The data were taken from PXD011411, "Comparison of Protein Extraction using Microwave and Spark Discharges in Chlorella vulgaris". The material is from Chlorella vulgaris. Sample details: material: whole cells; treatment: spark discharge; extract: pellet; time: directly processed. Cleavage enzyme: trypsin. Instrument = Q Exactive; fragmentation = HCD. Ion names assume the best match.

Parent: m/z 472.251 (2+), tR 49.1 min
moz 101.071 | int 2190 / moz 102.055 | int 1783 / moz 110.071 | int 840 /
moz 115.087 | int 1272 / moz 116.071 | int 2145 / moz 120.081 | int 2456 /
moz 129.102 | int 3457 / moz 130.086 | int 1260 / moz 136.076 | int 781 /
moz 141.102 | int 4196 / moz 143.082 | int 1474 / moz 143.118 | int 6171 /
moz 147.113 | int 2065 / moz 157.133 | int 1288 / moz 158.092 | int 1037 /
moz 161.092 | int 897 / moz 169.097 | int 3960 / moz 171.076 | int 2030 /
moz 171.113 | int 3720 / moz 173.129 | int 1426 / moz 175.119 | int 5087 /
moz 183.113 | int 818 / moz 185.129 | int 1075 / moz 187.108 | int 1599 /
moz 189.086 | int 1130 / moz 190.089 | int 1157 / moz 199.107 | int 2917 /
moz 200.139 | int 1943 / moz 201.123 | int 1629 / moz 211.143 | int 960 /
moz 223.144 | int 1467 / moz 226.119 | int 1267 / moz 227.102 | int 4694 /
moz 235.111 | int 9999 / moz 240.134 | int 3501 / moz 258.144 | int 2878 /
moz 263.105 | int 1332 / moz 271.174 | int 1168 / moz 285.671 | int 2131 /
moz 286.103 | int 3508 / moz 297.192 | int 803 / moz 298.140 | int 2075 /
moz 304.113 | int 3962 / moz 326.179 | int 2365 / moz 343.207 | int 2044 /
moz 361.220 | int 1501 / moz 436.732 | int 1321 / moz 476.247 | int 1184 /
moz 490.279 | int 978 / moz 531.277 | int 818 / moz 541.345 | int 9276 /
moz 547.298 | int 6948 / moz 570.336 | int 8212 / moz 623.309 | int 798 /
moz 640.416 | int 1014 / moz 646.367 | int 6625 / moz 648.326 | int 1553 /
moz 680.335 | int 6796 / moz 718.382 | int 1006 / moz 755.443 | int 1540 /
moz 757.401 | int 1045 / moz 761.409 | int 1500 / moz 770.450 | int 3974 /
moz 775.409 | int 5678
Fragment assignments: y1 +R 175.12; y3 +PA 343.21; y4 +F 490.28; y5 +G 547.30; y6 +V 646.37; y7 +E 775.41; y8++ +P 436.73; b2 +AP 169.10; b3 +E 298.14; y1-NH3 158.09; y3-NH3 326.18; y7-H2O 757.40; b7-H2O 680.34; a2 141.10; imm E 102.06; imm F 120.08
Possible peptides:
1) APEVGFPAR (confident)
Theoretical neutral mass: 942.4923 Da | Explained intensity: 32% | Bonds covered: 7 of 8 | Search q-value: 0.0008 | Protein match: Uncharacterized protein (D9Q98_002021, A0A9D4TVM1) | Location: 104-112 | Species: Chlorella vulgaris | Order taken from the database: P7-A8
Likely interfering peptide: STDVPIVGR (2+, m/z 472.26): b2 189.09; b3 304.11; y5 541.35; y6 640.42; y7 755.44